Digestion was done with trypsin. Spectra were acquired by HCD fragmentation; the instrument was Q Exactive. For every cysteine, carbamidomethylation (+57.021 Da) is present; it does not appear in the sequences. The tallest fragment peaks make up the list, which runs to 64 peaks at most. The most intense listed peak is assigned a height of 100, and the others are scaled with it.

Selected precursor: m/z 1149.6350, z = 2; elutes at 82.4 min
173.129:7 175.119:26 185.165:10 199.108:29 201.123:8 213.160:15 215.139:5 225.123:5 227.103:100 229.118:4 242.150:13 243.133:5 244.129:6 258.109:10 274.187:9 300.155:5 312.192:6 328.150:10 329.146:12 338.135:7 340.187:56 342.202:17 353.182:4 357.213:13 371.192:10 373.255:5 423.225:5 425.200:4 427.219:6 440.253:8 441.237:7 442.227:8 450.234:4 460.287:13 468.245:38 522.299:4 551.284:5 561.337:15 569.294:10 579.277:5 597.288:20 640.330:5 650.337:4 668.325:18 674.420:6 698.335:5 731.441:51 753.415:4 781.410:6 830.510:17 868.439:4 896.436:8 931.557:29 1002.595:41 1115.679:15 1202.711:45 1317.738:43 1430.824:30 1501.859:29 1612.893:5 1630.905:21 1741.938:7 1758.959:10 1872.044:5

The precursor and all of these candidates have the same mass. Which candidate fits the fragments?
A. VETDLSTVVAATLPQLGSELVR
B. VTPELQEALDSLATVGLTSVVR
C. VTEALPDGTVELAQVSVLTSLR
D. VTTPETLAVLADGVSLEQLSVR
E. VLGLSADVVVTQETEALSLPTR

Option B.

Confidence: 99%
Assigned peaks: 173.129 [a2] | 175.119 [y1] | 199.108 [int(TP)] | 201.123 [b2] | 215.139 [int(LT)] | 225.123 [int(EL-H2O)] | 227.103 [int(PE)] | 229.118 [int(LD)] | 242.150 [int(LQ)] | 243.133 [int(EL)] | 258.109 [int(QE)] | 274.187 [y2] | 300.155 [int(ALD)] | 328.150 [int(TPE)] | 329.146 [int(QEA)] | 340.187 [int(PEL)] | 353.182 [int(ELQ-H2O)] | 371.192 [int(ELQ)] | 373.255 [y3] | 427.219 [b4] | 441.237 [int(TPEL)] | 442.227 [int(LQEA)] | 460.287 [y4] | 468.245 [int(PELQ)] | 561.337 [y5] | 597.288 [int(PELQE)] | 668.325 [int(PELQEA)] | 674.420 [y6] | 731.441 [y7] | 830.510 [y8] | 868.439 [b8] | 931.557 [y9] | 1002.595 [y10] | 1115.679 [y11] | 1202.711 [y12] | 1317.738 [y13] | 1430.824 [y14] | 1501.859 [y15] | 1612.893 [y16-H2O] | 1630.905 [y16] | 1741.938 [y17-NH3] | 1758.959 [y17] | 1872.044 [y18]